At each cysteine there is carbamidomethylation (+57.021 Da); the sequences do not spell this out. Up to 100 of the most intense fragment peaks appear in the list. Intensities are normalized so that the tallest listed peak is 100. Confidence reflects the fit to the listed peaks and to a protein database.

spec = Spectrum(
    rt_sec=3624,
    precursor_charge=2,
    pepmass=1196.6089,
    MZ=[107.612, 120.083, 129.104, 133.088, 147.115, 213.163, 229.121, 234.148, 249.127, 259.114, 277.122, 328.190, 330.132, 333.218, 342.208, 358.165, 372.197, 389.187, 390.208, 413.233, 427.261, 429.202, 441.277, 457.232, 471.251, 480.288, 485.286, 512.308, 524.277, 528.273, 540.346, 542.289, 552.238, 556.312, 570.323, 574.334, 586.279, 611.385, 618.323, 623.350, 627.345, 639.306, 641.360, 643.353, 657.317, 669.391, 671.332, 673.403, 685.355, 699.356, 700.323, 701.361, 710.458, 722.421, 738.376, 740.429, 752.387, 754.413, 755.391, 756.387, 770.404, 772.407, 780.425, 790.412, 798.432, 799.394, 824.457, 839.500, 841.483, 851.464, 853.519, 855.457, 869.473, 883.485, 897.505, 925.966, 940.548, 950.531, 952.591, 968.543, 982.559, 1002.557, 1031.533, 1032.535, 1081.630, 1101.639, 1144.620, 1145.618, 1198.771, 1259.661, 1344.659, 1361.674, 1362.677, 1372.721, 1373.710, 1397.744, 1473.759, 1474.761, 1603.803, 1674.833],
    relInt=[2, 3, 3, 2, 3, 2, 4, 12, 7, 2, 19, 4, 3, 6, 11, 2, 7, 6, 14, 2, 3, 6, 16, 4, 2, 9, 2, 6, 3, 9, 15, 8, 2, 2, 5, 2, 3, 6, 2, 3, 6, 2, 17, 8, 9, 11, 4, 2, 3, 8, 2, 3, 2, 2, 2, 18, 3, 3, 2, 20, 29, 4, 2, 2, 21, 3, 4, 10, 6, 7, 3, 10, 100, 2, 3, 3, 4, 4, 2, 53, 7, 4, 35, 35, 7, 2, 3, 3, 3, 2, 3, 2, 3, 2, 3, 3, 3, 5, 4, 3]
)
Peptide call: EFLLDTAETNNIPYQYFVSK, high
Mods: none
Elemental formula: C111H162N24O35
Calculated monoisotopic mass: 2391.1634 Da
Error: +16.6 ppm
Intensity explained: 25%
Backbone bonds with an ion: 13 of 19
Identified fragments: y8+ 1031.53, y8+ M+1 1032.54, b2+ 277.12, b3+ 390.21, y2+ 234.15, y4+ 480.29, y5+ 643.35, a2+ 249.13, b3-H2O+ 372.20, y3+ 333.22, imm(F) 120.08, b6-H2O+ 701.36, y9+ M+1 1145.62, y9+ 1144.62, y1+ 147.12, y12+ 1473.76, b12-NH3+ 1344.66, b12+ M+1 1362.68, y1-H2O+ 129.10, b4-H2O+ 485.29, b2-H2O+ 259.11, y11+ 1372.72, b5+ 618.32, b7+ 790.41, b12+ 1361.67

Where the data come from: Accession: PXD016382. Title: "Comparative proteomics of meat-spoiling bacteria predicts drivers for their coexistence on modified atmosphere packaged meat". Proteolysis: trypsin. Fragmentation by HCD; spectra measured on Q Exactive HF-X.